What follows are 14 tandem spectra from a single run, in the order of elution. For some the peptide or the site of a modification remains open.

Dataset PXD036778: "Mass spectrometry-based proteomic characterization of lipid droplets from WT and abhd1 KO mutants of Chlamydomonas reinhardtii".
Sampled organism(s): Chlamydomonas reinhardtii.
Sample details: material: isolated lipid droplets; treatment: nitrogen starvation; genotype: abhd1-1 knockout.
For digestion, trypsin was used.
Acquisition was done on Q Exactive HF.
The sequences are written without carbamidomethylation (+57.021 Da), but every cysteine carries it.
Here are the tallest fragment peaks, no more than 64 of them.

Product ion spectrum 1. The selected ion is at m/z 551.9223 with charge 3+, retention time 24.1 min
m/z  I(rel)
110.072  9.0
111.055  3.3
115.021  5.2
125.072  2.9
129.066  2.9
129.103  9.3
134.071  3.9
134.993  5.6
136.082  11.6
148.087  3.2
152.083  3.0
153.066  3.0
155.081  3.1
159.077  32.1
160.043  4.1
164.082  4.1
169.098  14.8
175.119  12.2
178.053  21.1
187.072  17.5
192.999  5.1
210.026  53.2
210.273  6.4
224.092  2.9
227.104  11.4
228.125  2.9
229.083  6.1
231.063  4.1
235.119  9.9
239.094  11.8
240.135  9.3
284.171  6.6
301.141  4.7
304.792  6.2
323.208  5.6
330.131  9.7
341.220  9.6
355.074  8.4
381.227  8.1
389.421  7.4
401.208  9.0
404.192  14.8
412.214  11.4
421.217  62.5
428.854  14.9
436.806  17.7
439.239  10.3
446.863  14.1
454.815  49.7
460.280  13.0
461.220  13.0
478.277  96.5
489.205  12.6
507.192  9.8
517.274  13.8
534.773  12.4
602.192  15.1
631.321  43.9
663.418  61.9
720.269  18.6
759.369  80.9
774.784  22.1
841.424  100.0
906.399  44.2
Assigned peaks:
ion	m/z
y2 +HK	284.17
y3 +P	381.23
y4 +P	478.28
y7 +PHE	841.42
y7 2+	421.22
b2 +DA	187.07
y1-H2O	129.10
y7-H2O 2+	412.21
a2	159.08
internal DDV	330.13
imm. H	110.07
Matches:
1. DADDVAPEPHEPPHK [0.85]
PTMs: none
Calculated monoisotopic mass: 1652.7431 Da
Precursor mass error: +1.2 ppm
Matched intensity: 32%
Observed mass: 1652.745 Da

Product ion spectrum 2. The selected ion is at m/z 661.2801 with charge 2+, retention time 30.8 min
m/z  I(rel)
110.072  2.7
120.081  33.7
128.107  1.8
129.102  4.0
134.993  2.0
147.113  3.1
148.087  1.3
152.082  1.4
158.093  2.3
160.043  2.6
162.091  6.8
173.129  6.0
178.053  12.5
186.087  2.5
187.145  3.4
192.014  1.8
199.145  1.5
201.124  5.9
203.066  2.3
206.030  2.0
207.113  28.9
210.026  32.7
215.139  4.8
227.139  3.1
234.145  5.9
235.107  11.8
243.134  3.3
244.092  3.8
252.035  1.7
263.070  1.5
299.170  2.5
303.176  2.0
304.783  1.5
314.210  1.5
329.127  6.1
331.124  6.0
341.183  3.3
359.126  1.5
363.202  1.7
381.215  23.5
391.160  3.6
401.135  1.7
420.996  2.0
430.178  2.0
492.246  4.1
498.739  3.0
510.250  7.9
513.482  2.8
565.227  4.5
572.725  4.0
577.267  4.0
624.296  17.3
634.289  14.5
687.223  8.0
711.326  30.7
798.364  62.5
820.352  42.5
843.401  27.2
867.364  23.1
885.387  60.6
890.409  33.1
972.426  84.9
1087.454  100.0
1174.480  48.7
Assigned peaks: no assignments
Matches: unidentified
Observed mass: 1320.546 Da

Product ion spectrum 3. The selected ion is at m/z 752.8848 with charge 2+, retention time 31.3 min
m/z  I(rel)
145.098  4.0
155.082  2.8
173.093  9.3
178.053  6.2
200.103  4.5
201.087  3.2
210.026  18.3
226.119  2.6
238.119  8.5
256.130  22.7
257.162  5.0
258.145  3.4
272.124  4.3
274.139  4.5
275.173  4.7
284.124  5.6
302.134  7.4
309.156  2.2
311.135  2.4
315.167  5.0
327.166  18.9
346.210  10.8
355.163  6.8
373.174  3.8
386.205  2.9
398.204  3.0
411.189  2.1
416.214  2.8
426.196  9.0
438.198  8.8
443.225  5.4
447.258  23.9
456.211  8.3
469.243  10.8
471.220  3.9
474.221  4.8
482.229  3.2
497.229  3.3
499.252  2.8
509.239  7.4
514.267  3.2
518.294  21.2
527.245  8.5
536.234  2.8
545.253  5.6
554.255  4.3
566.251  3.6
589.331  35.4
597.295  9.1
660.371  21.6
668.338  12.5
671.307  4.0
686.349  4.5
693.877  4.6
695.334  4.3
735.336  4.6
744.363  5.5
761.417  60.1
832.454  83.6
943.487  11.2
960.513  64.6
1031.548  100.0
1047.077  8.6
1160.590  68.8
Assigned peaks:
ion	m/z
y2 +QK	275.17
y3 +A	346.21
y4 +T	447.26
y5 +A	518.29
y6 +A	589.33
y7 +A	660.37
y8 +T	761.42
y9 +A	832.45
y10 +Q	960.51
y11 +A	1031.55
y12 +E	1160.59
b2 +AT	173.09
b3 +T	274.14
b5 +AE	474.22
b6 +A	545.25
y2-H2O	257.16
y2-NH3	258.15
y10-NH3	943.49
b2-H2O	155.08
b3-H2O	256.13
b4-H2O	327.17
b5-H2O	456.21
b6-H2O	527.25
a2	145.10
internal AQ	200.10
internal AE	201.09
internal AEA	272.12
internal TAE-H2O	284.12
internal TAE	302.13
internal ATAA	315.17
internal TAEA	373.17
Matches:
1. ATTAEAQATAAATAQK [0.99]
PTMs: none
Calculated monoisotopic mass: 1503.7529 Da
Precursor mass error: +1.4 ppm
Matched intensity: 78%
Observed mass: 1503.755 Da

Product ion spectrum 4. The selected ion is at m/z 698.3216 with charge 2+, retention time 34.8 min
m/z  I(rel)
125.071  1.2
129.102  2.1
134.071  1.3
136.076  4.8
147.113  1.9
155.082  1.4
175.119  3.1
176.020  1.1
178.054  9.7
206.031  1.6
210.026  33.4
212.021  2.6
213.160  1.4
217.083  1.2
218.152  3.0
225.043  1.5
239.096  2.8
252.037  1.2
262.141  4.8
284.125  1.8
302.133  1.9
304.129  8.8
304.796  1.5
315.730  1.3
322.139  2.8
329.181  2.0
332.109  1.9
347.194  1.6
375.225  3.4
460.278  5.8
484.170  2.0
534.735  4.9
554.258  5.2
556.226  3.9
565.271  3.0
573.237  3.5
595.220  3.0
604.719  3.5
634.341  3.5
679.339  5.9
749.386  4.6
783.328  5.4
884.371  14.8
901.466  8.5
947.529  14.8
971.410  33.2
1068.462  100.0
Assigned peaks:
ion	m/z
y1 +R	175.12
y4 +EYS	554.26
y6 +ND	783.33
y7 +T	884.37
y8 +S	971.41
y9 +P	1068.46
y9 2+	534.74
b2 +VL	213.16
imm. Y	136.08
Matches:
1. VLDPSTNDEYSR [0.99]
PTMs: none
Calculated monoisotopic mass: 1394.6314 Da
Precursor mass error: -2.0 ppm
Matched intensity: 52%
Observed mass: 1394.629 Da

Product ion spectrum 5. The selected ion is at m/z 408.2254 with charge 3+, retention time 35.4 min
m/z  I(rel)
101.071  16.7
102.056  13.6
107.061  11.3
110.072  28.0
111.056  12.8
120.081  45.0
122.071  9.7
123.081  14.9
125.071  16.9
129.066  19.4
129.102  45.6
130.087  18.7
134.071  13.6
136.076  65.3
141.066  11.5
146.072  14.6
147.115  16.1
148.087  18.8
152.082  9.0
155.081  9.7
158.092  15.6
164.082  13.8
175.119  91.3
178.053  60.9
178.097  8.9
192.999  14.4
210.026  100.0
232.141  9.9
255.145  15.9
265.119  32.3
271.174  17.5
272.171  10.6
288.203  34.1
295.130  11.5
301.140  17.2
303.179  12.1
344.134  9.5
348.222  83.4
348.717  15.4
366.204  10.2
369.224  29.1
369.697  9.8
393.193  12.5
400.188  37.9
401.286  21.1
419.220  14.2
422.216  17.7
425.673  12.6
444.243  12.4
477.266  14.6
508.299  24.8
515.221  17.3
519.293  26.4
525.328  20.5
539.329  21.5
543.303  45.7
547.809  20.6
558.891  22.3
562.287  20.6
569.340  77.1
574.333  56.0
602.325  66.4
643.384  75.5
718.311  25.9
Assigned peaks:
ion	m/z
y1 +R	175.12
y2 +P	272.17
y4 +PR	525.33
y6 2+ +GL	348.22
y10 2+	519.29
y11 2+ +G	547.81
b2 +GA	129.07
y2-NH3	255.15
y4-NH3	508.30
b2-H2O	111.06
a2	101.07
a3	158.09
Matches:
1. GAGGAVDGLPRPR [0.70]
Observed mass: 1221.654 Da

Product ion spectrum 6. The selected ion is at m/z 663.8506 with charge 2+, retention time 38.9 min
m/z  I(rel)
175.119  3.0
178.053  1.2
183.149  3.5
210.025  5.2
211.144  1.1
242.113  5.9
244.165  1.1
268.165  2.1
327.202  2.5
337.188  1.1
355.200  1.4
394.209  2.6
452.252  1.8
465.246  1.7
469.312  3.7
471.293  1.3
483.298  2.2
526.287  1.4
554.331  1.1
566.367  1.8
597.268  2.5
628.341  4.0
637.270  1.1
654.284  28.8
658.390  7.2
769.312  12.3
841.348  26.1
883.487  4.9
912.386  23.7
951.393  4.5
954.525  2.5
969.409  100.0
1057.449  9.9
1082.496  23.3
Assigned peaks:
ion	m/z
y2 +PK	244.17
y5 +PAA	483.30
y6 +A	554.33
y9 +LSE	883.49
y10 +A	954.53
y11 2+ +P	526.29
Matches:
1. TSSPALSEAPAAPK [0.90]
PTMs: none
Calculated monoisotopic mass: 1325.6827 Da
Precursor mass error: +3.0 ppm
Matched intensity: 4%
Observed mass: 1325.687 Da

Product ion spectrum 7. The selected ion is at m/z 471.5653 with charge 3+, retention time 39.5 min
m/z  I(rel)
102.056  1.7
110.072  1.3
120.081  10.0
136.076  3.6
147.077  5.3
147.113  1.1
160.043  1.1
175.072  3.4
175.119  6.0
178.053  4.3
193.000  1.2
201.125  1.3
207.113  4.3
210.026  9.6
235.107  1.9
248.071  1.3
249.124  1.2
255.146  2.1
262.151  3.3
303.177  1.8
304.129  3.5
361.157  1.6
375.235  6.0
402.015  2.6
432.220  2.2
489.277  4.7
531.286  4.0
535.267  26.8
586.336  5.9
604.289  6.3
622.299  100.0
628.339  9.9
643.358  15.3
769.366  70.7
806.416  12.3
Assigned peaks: no assignments
Matches: not identified
Observed mass: 1411.674 Da

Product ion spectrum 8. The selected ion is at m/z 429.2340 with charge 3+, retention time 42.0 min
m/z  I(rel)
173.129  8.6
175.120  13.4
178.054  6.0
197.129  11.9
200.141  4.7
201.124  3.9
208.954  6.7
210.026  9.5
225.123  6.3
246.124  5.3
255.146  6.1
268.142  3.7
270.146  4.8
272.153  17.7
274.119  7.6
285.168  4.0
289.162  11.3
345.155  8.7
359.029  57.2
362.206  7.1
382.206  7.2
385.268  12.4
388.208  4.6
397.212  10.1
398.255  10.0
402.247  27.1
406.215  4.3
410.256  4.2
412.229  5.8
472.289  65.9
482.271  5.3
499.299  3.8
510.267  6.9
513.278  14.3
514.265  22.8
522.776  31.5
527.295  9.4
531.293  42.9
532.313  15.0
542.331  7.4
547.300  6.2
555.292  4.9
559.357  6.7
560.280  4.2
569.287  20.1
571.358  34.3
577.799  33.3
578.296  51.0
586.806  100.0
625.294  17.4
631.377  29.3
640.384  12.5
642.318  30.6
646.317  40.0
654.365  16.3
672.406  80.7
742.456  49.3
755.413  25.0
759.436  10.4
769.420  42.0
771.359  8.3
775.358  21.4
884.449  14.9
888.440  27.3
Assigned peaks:
ion	m/z
y1 +R	175.12
y4 +RAE	531.29
y7 +DLE	888.44
y8 2+ +R	522.78
y9 2+ +Q	586.81
b3 +LQR	398.26
b4 +D	513.28
b6 +LE	755.41
y4-NH3	514.27
y9-H2O 2+	577.80
y9-NH3 2+	578.30
b2-NH3	225.12
b9-H2O 2+	547.30
Matches:
1. LQRDLERAER [0.40]
Observed mass: 1284.680 Da

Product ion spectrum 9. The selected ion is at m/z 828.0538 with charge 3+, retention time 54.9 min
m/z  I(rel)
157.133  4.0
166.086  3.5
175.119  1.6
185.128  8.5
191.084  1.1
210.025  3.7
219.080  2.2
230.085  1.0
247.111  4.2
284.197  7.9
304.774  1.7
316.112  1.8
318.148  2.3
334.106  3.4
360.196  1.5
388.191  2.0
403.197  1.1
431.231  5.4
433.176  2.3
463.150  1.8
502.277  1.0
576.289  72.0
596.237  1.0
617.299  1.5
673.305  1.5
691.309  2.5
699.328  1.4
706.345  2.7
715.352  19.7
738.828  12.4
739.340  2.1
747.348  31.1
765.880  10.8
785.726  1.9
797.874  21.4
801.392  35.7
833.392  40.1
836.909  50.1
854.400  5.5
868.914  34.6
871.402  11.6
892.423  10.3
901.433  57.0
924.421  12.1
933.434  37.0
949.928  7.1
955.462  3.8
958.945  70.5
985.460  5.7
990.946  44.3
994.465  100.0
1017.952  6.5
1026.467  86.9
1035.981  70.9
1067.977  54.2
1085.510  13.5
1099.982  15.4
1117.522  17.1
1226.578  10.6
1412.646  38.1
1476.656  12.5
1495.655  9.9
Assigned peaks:
ion	m/z
y1 +R	175.12
y4 +HYT	576.29
y5 +D	691.31
y12 2+	747.35
y13 2+ +T	797.87
y14 2+ +A	833.39
y15 2+ +A	868.91
y16 2+ +E	933.43
y17 2+ +D	990.95
y18 2+ +A	1026.47
y19 2+ +M(ox)	1099.98
b2 +AL	185.13
b3 +V	284.20
b4 +M(ox)	431.23
b6 +AD	617.30
y5-H2O	673.31
y7-CH4SO	871.40
y12-NH3	1476.66
y12-CH4SO 2+	715.35
y13-CH4SO 2+	765.88
y14-CH4SO 2+	801.39
y15-CH4SO 2+	836.91
y16-CH4SO 2+	901.43
y16-H2O 2+	924.42
y17-CH4SO 2+	958.95
y18-CH4SO 2+	994.47
y18-NH3 2+	1017.95
y19-CH4SO 2+	1067.98
a2	157.13
internal M(ox)A-CO	191.08
internal M(ox)A	219.08
internal VM(ox)	247.11
internal ADE	316.11
internal VM(ox)A	318.15
internal M(ox)AD	334.11
internal LVM(ox)	360.20
internal PYAA	403.20
internal VM(ox)AD	433.18
internal M(ox)ADE	463.15
Matches:
1. ALVM(ox)ADEAATPYAARPM(ox)DHYTR [0.99]
PTMs: oxidation on M4 and oxidation on M17
Calculated monoisotopic mass: 2481.1417 Da
Precursor mass error: -0.8 ppm
Matched intensity: 79%
Observed mass: 2481.140 Da

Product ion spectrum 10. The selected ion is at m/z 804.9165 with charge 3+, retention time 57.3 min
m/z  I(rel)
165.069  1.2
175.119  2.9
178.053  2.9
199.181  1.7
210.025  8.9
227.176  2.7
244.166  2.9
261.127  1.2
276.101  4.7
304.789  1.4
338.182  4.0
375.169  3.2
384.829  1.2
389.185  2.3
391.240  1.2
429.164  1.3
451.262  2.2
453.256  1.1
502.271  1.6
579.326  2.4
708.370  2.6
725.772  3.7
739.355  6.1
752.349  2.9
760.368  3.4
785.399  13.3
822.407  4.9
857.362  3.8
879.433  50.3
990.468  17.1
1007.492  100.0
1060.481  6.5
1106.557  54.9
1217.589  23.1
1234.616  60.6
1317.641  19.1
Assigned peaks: no assignments
Matches: no peptide assigned
Observed mass: 2411.728 Da

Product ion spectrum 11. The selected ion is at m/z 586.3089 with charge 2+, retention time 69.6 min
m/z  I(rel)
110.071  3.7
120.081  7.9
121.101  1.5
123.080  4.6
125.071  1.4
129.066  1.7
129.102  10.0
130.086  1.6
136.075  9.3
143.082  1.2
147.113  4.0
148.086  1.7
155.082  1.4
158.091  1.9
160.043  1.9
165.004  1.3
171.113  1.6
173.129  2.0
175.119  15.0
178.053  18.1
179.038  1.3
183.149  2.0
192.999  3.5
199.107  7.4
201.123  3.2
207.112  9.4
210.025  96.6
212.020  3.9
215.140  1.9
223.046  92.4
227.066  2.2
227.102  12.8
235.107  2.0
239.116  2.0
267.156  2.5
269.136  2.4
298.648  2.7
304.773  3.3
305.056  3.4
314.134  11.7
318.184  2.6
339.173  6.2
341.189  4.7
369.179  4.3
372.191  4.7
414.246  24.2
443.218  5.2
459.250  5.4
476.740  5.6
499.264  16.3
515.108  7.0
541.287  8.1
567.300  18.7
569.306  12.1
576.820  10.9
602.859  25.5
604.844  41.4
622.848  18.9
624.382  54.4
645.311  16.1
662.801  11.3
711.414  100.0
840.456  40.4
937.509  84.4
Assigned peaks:
ion	m/z
y1 +R	175.12
y4 +PAA	414.25
y6 +PI	624.38
y7 +S	711.41
y8 +E	840.46
y9 +P	937.51
b2 +SF	235.11
y1-NH3	158.09
a2	207.11
internal PES	314.13
imm. F	120.08
Matches:
1. SFPESPIPAAR [0.99]
PTMs: none
Calculated monoisotopic mass: 1170.6033 Da
Precursor mass error: -0.1 ppm
Matched intensity: 40%
Observed mass: 1170.603 Da

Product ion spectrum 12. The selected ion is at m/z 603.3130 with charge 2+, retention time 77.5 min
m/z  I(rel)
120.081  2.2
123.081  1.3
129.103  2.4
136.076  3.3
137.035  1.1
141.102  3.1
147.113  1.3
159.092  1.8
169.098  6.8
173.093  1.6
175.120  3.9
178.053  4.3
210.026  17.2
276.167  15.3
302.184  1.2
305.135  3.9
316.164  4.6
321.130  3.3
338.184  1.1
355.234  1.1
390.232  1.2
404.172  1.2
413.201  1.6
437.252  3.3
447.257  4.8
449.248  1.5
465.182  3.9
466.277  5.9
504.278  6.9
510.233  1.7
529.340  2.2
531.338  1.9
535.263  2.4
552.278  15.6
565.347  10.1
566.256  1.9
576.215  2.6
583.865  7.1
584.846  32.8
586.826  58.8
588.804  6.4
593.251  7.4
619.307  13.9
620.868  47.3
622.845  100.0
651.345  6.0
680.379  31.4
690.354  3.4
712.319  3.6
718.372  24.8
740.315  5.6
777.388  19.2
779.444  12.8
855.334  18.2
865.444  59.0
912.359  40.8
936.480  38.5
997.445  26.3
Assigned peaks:
ion	m/z
y1 +R	175.12
y2 +T	276.17
y4 +LD	504.28
y5 +D	619.31
y6 +V	718.37
y7 +F	865.44
y8 +A	936.48
b2 +TA	173.09
internal PAF	316.16
imm. F	120.08
Matches:
1. TAPAFVDLDTR [0.99]
PTMs: none
Calculated monoisotopic mass: 1204.6088 Da
Precursor mass error: +2.2 ppm
Matched intensity: 24%
Observed mass: 1204.611 Da

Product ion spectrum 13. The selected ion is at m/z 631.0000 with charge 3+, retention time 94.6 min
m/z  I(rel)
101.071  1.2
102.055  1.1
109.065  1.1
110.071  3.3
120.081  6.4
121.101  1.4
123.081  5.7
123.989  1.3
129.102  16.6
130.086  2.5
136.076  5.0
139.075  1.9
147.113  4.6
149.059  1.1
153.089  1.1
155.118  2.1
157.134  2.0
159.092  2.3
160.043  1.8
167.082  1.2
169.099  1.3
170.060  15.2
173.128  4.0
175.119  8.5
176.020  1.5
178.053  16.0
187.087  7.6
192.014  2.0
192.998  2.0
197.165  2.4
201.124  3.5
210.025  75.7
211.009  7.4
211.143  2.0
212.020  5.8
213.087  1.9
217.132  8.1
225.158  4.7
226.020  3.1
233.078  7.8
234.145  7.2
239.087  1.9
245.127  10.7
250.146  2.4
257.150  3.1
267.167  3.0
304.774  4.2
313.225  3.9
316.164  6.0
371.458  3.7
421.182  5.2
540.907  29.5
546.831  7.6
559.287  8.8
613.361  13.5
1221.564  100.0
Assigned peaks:
ion	m/z
y1 +K	147.11
y2 +S	234.15
y10	1221.56
b3 +KLA	313.23
y1-H2O	129.10
y1-NH3	130.09
b2-NH3	225.16
internal APF	316.16
imm. Q	101.07
imm. H	110.07
imm. F	120.08
imm. W	159.09
Matches:
1. KLAPFLSQTSHNFWSK [0.90]
PTMs: none
Calculated monoisotopic mass: 1889.9788 Da
Precursor mass error: -0.3 ppm
Matched intensity: 35%
Observed mass: 1889.978 Da

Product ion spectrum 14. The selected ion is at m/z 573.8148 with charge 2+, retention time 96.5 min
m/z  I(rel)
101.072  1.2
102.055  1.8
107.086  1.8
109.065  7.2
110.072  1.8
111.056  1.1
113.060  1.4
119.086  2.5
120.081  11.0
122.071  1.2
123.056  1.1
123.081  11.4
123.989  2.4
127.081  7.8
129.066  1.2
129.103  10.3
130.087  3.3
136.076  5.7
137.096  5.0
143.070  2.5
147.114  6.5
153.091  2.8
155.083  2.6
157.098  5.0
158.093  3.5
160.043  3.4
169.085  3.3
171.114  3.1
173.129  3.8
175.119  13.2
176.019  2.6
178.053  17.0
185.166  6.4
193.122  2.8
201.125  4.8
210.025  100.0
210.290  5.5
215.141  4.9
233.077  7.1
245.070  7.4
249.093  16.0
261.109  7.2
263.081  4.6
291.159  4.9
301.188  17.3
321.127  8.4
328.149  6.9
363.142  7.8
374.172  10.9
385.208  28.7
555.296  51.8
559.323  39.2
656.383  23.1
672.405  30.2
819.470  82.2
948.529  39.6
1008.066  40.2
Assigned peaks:
ion	m/z
y1 +R	175.12
y5	559.32
y6 +L	672.41
y7 +F	819.47
y8 +E	948.53
b3 +TPE	328.15
y1-NH3	158.09
a2	171.11
internal PEF	374.17
internal AIAE	385.21
imm. E	102.06
imm. F	120.08
Matches:
1. TPEFLAIAER [0.60]
Observed mass: 1145.615 Da